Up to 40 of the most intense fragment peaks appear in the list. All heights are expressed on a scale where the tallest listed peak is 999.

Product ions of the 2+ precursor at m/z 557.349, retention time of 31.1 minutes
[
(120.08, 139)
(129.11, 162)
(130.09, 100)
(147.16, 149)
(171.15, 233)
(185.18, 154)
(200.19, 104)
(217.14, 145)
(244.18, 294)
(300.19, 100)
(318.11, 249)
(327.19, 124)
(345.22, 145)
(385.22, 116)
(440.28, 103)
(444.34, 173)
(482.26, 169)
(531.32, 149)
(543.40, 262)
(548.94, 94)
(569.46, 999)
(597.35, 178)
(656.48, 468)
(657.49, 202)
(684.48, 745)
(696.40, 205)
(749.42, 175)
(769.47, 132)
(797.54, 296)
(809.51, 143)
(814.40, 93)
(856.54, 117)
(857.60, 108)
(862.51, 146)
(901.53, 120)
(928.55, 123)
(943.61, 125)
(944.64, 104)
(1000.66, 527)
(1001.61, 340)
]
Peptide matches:
  IGSSILVSLPK (confidence 99%)
Intensity explained: 43%
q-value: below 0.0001
Protein: Phosphate uptake regulator, PhoU (Nmar_1717, A9A2T6)
Protein positions: 11-21
Taxon: Nitrosopumilus maritimus
Order not fixed by the main ion series: S8-L9
Assignments: y1-H2O at 129.11 | y1 at 147.16 | b2 at 171.15 | y2 at 244.18 | b4-H2O at 327.19 | b4 at 345.22 | y7^2 at 385.22 | b5-H2O at 440.28 | y4 at 444.34 | y5 at 543.40 | y6 at 656.48 | y6 13C at 657.49 | y7 at 769.47 | y8 at 856.54 | y9 at 943.61 | y10 at 1000.66 | y10 13C at 1001.61

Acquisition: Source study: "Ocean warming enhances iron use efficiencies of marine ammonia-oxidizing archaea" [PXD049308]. Taxonomy: Nitrosopumilus maritimus SCM1. The study asks how growth temperature and iron availability interact to shape iron requirements and iron use efficiency in the marine ammonia-oxidizing archaeon Nitrosopumilus maritimus SCM1. Cultures were grown at 23, 27 and 32 °C under low-iron (250 nM) and high-iron (1.25 µM) conditions, and whole-cell proteomes were compared. Protease: trypsin. Acquisition instrument: Orbitrap Fusion. Fragment tolerance: 0.5 m/z.